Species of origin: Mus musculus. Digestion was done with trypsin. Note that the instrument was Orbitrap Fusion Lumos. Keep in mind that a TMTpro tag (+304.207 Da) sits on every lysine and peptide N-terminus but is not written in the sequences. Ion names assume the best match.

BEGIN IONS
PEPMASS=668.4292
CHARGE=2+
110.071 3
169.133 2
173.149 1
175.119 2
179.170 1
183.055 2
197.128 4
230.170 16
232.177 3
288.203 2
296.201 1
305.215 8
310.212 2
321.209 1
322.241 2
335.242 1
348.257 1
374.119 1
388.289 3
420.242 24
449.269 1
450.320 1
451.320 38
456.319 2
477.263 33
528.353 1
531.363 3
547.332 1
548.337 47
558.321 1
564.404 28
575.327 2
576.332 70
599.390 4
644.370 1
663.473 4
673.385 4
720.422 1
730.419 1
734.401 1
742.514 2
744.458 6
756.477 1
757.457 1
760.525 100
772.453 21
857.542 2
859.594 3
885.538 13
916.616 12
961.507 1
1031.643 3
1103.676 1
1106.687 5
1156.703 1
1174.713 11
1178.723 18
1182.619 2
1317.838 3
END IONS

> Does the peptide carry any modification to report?
None.

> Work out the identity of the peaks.
y1 +K (451.32) | y2 +I (564.40) | y3 +V (663.47) | y4 +P (760.53) | y5 +V (859.59) | y6 +G (916.62) | b1 +D (420.24) | b2 +G (477.26) | b3 +V (576.33) | b4 +P (673.39) | b5 +V (772.45) | b6 +I (885.54) | y4-H2O (742.51) | b3-H2O (558.32) | a2 (449.27) | a3 (548.34) | a5 (744.46) | a6 (857.54) | int(VP-CO) (169.13) | int(VP) (197.13) | int(PVI) (310.21) | tag ion (305.22)

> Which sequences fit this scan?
{"DGVPVIK": "high"}

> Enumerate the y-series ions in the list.
y1, y2, y3, y4, y5 and y6.

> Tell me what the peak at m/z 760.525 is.
The peak at m/z 760.525 belongs to y4, i.e. the last 4 residues (PVIK), charge 1+.

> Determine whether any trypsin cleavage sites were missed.
No site was missed.